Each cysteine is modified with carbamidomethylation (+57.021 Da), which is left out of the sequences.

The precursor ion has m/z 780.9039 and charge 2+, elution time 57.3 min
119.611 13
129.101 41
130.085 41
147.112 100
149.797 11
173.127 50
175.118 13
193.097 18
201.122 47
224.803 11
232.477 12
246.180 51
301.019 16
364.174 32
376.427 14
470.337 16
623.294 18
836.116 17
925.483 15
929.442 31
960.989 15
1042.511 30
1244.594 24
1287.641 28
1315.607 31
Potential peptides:
1) SIVGDDRADIMAAVK 90%
Modifications: none; Molecular formula: C65H113N19O23S; Mass error: -2.9 ppm; Share of listed intensity explained: 55%; Backbone bonds with an ion: 5 of 14; Residues the ladder does not order: S1-I2, V3-I10, M11-A12
Peak labels:
119.611 13 ?
129.101 41 y1-H2O
130.085 41 y1-NH3
147.112 100 y1
149.797 11 ?
173.127 50 a2
175.118 13 ?
193.097 18 ?
201.122 47 b2
224.803 11 ?
232.477 12 ?
246.180 51 y2
301.019 16 ?
364.174 32 ?
376.427 14 ?
470.337 16 ?
623.294 18 ?
836.116 17 ?
925.483 15 ?
929.442 31 ?
960.989 15 ?
1042.511 30 b10
1244.594 24 b12
1287.641 28 ?
1315.607 31 ?

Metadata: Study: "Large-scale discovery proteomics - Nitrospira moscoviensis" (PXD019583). The sample was prepared from Nitrospira moscoviensis. Sample conditions: run type: fraction series; strain: M-1; genome: NZ_CP011801.1; material: cells; medium: NOB mineral salts medium with nitrite; setting: membrane bioreactor, steady state; extract: soluble protein fraction, high pH reversed-phase fractionated; fraction: high pH fraction 8. Digestion enzyme: trypsin. The peptides were measured on Q Exactive.